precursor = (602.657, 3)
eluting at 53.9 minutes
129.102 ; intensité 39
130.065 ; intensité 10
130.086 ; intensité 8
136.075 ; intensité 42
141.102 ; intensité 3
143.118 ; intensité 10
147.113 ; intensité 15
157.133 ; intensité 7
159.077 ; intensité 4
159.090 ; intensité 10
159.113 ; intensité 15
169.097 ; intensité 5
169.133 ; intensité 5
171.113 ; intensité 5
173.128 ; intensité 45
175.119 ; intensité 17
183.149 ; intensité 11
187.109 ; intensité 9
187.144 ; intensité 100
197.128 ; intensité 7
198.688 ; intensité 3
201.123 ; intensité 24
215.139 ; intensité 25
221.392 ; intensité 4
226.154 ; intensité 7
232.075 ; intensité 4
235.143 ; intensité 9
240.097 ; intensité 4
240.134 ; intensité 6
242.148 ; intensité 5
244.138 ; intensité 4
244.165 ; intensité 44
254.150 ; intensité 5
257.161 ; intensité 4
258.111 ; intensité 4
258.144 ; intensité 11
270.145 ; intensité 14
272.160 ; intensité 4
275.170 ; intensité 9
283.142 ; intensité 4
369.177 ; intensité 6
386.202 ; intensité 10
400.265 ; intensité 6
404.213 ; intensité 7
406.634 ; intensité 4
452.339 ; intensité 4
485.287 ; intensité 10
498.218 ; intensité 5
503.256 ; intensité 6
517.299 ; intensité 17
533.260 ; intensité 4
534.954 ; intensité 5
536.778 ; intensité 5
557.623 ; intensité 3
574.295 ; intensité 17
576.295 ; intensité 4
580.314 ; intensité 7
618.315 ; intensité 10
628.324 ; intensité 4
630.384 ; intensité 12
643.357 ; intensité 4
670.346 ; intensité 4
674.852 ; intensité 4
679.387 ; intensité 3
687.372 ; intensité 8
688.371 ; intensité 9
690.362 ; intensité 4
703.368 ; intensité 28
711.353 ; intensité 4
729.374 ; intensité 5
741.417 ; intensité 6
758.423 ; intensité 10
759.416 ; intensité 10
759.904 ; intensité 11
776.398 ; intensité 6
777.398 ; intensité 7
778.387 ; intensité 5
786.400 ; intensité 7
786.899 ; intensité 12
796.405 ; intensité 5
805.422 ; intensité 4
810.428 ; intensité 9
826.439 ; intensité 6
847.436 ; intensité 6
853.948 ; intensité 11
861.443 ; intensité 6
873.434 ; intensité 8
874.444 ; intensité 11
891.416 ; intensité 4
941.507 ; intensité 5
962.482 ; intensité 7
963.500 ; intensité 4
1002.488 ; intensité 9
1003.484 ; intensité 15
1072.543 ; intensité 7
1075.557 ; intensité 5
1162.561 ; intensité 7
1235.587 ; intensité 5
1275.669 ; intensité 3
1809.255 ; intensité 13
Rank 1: VSTLGLYMEANRQVPK
Estimated probability: 0.99
PTMs: none; Chemical formula: C79H132N22O24S; Monoisotopic mass: 1804.9506 Da; Explained intensity: 31%; Protein: Translation initiation factor eIF2B subunit gamma (EIF2B3, Q9NR50); Position in protein: 313-328; Organism: Homo sapiens; Residues the ladder does not order: E9-V14
Matched peaks: 129.102 (y1-H2O) | 130.086 (y1-NH3) | 136.075 (Y immonium) | 147.113 (y1) | 159.113 (a2) | 169.097 (b2-H2O) | 187.109 (b2) | 226.154 (y2-H2O) | 244.165 (y2) | 254.150 (int(TLG-H2O)) | 270.145 (b3-H2O) | 272.160 (int(TLG)) | 536.778 (y9 2+) | 618.315 (y10 2+) | 674.852 (y11 2+) | 703.368 (y12 2+) | 759.904 (y13 2+) | 810.428 (y14 2+) | 847.436 (b8-H2O) | 853.948 (y15 2+) | 941.507 (y8) | 1072.543 (y9) | 1162.561 (b11-NH3)
Another precursor seems to contribute: SLEDALAEAQR [z=2] - 175.119 (y1) | 201.123 (b2) | 503.256 (y4) | 574.295 (y5) | 687.372 (y6) | 873.434 (y8) | 1002.488 (y9)

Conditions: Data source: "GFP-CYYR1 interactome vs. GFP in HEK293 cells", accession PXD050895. The sample was obtained from Homo sapiens. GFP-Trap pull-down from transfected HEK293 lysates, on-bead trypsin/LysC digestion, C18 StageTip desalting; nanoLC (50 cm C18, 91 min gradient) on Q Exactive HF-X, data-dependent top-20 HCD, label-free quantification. Conditions of this sample: strain: HEK293; material: cell lysate; extract: GFP-Trap affinity pull-down. The peptides result from digestion with trypsin. Spectra were acquired by HCD fragmentation; the instrument was Q Exactive HF-X.